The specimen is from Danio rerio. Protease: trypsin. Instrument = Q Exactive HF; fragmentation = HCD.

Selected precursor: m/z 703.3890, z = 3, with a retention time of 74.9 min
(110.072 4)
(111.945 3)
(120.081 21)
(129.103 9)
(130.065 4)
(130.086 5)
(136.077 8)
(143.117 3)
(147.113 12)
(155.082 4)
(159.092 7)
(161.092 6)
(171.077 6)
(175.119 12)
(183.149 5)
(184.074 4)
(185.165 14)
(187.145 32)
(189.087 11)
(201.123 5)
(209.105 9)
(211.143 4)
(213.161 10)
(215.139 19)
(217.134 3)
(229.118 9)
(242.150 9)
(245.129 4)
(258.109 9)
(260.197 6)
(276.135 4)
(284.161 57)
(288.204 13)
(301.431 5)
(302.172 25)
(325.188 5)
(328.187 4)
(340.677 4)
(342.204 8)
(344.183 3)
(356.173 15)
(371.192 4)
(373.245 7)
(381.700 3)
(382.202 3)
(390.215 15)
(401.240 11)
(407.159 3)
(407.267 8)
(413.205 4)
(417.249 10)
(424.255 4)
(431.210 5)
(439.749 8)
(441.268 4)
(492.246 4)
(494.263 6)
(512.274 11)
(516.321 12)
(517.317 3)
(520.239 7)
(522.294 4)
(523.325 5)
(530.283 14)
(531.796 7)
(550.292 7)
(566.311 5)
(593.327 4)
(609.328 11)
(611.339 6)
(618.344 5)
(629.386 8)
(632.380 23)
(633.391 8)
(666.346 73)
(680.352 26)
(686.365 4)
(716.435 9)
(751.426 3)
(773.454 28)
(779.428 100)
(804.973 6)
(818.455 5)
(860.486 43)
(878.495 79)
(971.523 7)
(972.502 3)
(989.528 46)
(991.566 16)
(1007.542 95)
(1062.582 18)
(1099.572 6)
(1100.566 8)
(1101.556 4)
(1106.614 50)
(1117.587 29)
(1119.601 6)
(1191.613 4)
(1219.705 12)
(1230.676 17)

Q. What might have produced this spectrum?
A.
- AHFPINVVIQESGSLVEIR 99%

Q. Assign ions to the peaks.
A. y1 (175.119); y2 (288.204); y3 (417.249); y4 (516.321); y6 (716.435); y7 (773.454); y8 (860.486); y9 (989.528); y10 (1117.587); y11 (1230.676); b2 (209.105); b3 (356.173); b5 (566.311); b6 (680.352); b6^2 (340.677); b7 (779.428); b7^2 (390.215); b8 (878.495); b8^2 (439.749); b9 (991.566); y9-H2O (971.523); y9-NH3 (972.502); y10-H2O (1099.572); y10-NH3 (1100.566); y10-H2O^2 (550.292); b7-NH3^2 (381.700); a7 (751.426); int. PI-CO (183.149); int. VI-CO (185.165); int. SL (201.123); int. PI (211.143); int. VI (213.161); int. FP-CO (217.134); int. VE (229.118); int. IQ (242.150); int. FP (245.129); int. QE (258.109); int. PIN (325.188); int. LVE (342.204); int. IQE (371.192); int. PINV (424.255); int. PINVV (523.325); imm H (110.072); imm F (120.081)